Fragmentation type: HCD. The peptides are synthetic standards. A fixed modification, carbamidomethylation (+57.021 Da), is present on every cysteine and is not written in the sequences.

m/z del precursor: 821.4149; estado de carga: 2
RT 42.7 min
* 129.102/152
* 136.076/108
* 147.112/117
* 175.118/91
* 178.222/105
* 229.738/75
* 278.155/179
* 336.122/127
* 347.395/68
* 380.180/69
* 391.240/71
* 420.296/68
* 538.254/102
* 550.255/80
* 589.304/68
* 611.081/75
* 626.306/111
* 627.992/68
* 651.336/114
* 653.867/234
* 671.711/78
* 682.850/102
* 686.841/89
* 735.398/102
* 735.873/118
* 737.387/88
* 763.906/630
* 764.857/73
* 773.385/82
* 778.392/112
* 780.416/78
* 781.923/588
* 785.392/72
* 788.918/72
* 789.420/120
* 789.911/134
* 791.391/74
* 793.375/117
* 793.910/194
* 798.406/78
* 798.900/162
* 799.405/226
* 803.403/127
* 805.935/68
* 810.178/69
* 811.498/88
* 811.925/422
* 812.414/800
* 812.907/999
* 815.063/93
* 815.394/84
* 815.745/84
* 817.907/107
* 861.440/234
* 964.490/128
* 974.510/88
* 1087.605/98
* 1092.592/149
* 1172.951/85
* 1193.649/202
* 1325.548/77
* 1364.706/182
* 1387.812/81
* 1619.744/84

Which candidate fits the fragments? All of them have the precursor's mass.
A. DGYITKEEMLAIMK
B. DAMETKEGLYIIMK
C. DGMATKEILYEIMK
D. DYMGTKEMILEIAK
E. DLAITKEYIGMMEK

Answer: A (DGYITKEEMLAIMK).

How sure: near certain, 99%
Peaks accounted for: 147.112: y1, 278.155: y2, 391.240: y3, 964.490: y8, 1092.592: y9, 1193.649: y10, 653.867: y11++, 735.398: y12++, 763.906: y13++, 336.122: b3, 550.255: b5, 626.306: b11++, 1364.706: b12, 682.850: b12++, 129.102: y1-H2O, 812.414: p-H2O++, 812.907: p-NH3++, 136.076: imm Y